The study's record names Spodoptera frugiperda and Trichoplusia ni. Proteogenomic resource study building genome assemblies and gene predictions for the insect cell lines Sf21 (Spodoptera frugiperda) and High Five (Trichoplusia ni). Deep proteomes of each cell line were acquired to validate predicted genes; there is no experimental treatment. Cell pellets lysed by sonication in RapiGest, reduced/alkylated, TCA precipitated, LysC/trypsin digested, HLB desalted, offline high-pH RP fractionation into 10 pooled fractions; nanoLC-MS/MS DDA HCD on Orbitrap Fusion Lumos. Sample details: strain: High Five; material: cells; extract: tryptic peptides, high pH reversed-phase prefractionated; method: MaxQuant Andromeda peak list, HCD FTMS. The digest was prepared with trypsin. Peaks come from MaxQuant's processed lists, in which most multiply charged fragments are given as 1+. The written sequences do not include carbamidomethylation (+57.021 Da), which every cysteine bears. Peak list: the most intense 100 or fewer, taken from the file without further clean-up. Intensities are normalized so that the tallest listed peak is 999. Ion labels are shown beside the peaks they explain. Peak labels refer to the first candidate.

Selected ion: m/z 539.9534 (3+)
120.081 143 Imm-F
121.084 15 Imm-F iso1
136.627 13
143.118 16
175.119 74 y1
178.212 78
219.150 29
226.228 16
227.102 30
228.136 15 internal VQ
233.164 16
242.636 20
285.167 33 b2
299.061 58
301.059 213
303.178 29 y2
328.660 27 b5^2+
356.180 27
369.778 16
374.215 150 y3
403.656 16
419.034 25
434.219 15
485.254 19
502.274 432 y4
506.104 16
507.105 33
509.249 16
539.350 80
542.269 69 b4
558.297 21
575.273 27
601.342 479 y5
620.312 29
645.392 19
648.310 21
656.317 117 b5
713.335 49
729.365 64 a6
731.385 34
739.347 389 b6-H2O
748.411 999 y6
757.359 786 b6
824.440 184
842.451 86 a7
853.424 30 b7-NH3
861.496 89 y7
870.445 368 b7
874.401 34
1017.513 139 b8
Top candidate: RQQENTLFVQAQR
Estimated probability: 99%
Alternative assignments: n/a
Mods: none | Molecular formula: C68H112N24O22 | Precursor mass error: +0.0 ppm | Matched intensity: 79% | Bonds covered: 10 of 12 | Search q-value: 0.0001